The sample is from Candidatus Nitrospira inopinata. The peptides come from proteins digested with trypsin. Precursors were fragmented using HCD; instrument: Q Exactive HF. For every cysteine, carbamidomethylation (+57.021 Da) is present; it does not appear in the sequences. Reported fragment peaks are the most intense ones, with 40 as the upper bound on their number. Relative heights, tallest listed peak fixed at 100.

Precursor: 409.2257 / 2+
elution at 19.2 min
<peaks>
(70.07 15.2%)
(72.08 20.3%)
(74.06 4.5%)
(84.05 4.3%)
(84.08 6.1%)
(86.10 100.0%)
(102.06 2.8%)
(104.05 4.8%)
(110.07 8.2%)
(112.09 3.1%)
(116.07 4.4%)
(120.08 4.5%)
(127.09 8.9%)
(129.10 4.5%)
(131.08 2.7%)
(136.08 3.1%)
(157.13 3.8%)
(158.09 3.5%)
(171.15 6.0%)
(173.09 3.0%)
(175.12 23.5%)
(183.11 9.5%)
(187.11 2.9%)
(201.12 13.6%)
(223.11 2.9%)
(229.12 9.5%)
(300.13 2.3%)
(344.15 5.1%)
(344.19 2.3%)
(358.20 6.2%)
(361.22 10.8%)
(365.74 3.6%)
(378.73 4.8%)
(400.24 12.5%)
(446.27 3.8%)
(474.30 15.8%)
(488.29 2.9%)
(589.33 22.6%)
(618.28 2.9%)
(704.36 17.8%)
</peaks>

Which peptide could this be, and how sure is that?
LDDLSVR, firm

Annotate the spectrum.
72.08 → V immonium
86.10 → L/I immonium
112.09 → R-NH3 immonium
158.09 → y1-NH3+
175.12 → y1+
187.11 → internal SV
201.12 → a2+
229.12 → b2+
344.15 → b3+
344.19 → y3-NH3+
361.22 → y3+
474.30 → y4+
589.33 → y5+
704.36 → y6+